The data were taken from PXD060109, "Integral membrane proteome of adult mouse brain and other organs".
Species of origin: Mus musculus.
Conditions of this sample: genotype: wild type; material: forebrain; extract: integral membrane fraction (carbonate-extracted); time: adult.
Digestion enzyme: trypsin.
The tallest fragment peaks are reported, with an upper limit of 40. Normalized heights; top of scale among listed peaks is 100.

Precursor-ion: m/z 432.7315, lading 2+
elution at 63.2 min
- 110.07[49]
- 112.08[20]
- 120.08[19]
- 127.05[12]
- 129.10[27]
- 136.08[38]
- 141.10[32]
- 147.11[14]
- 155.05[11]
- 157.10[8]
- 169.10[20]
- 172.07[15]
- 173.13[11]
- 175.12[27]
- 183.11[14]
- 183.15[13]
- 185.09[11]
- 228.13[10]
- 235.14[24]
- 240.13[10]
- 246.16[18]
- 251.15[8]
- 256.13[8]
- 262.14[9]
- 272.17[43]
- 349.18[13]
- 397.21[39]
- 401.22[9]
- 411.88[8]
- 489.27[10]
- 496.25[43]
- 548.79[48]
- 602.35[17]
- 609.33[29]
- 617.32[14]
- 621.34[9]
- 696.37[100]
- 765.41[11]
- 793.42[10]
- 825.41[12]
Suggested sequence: APSLFSSR
Chance of being right: 99%
Could also be: none in contention
Intensity explained: 44%
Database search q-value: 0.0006
Measured neutral mass: 863.448 Da
Peak labels: {"immonium F": 120.08, "a2": 141.10, "internal-PS-CO": 157.10, "b2": 169.10, "y1": 175.12, "internal-PS": 185.09, "a3": 228.13, "b3": 256.13, "y3": 349.18, "y7 2+": 397.21, "y4": 496.25, "y5": 609.33, "y6": 696.37, "y7": 793.42}